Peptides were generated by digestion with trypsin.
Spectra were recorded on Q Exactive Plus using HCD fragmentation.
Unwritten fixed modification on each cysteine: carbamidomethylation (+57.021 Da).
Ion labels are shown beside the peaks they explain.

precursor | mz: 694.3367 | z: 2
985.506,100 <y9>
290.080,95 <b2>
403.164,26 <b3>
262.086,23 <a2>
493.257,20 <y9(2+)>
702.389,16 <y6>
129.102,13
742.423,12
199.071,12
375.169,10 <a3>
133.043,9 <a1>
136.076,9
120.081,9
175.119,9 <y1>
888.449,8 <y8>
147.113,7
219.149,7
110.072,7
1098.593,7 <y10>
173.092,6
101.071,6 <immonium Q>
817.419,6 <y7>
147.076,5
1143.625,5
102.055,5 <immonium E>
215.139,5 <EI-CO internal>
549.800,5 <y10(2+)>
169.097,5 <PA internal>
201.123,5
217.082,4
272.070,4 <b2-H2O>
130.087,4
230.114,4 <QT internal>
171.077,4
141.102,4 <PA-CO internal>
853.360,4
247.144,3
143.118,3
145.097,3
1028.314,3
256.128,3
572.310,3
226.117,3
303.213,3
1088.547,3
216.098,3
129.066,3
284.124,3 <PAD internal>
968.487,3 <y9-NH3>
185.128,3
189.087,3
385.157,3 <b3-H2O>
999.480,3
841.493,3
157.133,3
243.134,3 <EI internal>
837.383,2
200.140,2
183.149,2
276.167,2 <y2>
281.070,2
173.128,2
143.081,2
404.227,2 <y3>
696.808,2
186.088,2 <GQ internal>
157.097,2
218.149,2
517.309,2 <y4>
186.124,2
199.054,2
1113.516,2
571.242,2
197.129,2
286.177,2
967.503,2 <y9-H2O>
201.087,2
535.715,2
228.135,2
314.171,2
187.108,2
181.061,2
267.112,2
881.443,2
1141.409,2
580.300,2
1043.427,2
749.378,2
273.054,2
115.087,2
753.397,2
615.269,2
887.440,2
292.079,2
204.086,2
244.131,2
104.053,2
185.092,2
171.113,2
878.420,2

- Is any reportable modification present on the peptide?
  The answer is no.

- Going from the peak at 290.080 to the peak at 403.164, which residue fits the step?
  Taking the difference yields 113.084, in agreement with leucine or isoleucine (L/I), residue mass 113.084.

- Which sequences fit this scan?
  CEIPADGQLQTR (99%)

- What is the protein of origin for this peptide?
  adenosylhomocysteine nucleosidase (GL50803_004059, A8B5G3, Giardia intestinalis), residues 124 to 135.

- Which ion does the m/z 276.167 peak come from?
  m/z 276.167, ion y2, the last 2 residues (TR), charge 1+.

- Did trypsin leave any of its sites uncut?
  Missed sites: 0.